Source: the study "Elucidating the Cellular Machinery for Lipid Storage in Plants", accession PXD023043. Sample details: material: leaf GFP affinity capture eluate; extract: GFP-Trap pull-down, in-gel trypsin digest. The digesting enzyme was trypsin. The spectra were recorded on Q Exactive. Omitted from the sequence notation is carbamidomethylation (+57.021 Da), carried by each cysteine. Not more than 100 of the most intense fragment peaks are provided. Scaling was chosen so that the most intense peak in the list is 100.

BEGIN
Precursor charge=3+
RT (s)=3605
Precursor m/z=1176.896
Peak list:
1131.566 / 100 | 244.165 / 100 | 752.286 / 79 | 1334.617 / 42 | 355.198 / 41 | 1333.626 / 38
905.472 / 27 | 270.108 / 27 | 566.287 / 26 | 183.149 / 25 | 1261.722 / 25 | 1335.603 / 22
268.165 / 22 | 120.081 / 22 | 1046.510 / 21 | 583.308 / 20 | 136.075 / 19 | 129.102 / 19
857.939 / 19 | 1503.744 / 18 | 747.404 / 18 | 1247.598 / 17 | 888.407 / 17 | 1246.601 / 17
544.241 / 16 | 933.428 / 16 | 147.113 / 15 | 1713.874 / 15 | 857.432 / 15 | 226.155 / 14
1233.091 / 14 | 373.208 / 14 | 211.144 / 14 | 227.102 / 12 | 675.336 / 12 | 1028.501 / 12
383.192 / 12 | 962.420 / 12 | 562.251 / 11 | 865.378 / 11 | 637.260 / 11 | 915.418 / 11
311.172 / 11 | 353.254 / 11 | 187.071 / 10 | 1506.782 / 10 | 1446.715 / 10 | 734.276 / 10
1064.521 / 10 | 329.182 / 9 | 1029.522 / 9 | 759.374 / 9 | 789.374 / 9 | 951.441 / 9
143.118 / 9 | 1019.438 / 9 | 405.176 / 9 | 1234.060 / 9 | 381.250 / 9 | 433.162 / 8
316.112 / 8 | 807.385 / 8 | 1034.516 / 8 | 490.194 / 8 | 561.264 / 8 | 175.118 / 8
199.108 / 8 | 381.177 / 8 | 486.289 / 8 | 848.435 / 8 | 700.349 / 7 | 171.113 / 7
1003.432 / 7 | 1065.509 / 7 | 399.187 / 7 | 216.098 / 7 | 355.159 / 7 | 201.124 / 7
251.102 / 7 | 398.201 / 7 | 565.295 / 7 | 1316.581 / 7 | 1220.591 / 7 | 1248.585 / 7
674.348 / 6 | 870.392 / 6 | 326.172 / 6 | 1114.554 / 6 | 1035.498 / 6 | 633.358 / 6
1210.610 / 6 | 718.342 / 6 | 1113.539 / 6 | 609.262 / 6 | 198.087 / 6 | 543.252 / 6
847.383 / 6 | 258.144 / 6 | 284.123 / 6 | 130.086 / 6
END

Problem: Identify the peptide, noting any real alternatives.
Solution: QSLSYLDGSLPGDYGFDPLGLSDPEGTGGFIEPK
Match confidence: 0.99

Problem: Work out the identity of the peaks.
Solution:
immonium F 120.081
y1-H2O 129.102
y1-NH3 130.086
immonium Y 136.075
internal LG-CO 143.118
y1 147.113
internal LG 171.113
internal LP-CO 183.149
internal EG 187.071
b2-H2O 198.087
internal PE-CO 199.108
internal SL 201.124
internal LP 211.144
b2 216.098
y2-H2O 226.155
internal PE 227.102
y2 244.165
internal SY 251.102
internal GSL 258.144
internal LPG 268.165
internal PGD 270.108
internal PEG 284.123
b3-H2O 311.172
internal DPL 326.172
b3 329.182
y3-H2O 355.198
y3 373.208
internal PLGL 381.250
internal LPGD 383.192
b4-H2O 398.201
b4-NH3 399.187
y4 486.289
internal PGDYG 490.194
b5-H2O 561.264
b5-NH3 562.251
y11^2+ 566.287
internal PLGLSD 583.308
y5 633.358
internal PGDYGF 637.260
b6-H2O 674.348
b6-NH3 675.336
y7 747.404
b7-H2O 789.374
b7 807.385
b8-NH3 847.383
y17^2+ 857.432
y17^2+ isotope 857.939
y9 905.472
b9-H2O 933.428
b9 951.441
y10 1034.516
b10-H2O 1046.510
b10 1064.521
y11-NH3 1114.554
y11 1131.566
y24^2+ 1233.091
y12 1246.601
y12 isotope 1247.598
b13 1333.626
y14 1446.715
y15 1503.744
y17 1713.874